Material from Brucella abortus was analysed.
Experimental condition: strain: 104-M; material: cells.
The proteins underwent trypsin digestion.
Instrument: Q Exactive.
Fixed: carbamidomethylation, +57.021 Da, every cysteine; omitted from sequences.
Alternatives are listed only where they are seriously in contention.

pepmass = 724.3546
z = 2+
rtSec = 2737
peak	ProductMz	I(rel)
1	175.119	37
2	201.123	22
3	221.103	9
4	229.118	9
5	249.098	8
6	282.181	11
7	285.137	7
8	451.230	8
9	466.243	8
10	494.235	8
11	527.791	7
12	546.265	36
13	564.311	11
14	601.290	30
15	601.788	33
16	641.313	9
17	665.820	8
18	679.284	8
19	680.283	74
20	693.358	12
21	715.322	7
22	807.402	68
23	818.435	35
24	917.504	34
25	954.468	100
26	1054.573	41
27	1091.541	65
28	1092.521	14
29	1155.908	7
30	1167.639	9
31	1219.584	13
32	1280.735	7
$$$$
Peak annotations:
175.119: y1
451.230: y3
564.311: y4
693.358: y5
807.402: y6
954.468: y7
1091.541: y8
546.265: y8 2+
1219.584: y9
229.118: b2
494.235: b4
641.313: b5
601.290: y9-H2O 2+
601.788: y9-NH3 2+
665.820: y10-H2O 2+
201.123: a2
466.243: a4
285.137: internal HF
Rank 1: VEQHFNELFER
Confidence in the match: 99%
Calculated monoisotopic mass: 1446.6892 Da
Error: +3.8 ppm
Matched intensity: 64%
Backbone bonds with an ion: 8 of 10
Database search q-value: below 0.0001
From protein: L-threonine aldolase (BruAb2_0052, Q57A31)
Protein positions: 39-49
Protein's organism: Brucella abortus
Precursor neutral mass: 1446.695 Da
Likely interfering peptide: APLLHVSVQESLR, charge 2, m/z 724.92; its peaks: b3 282.181, y7 818.435, y8 917.504, y11 1280.735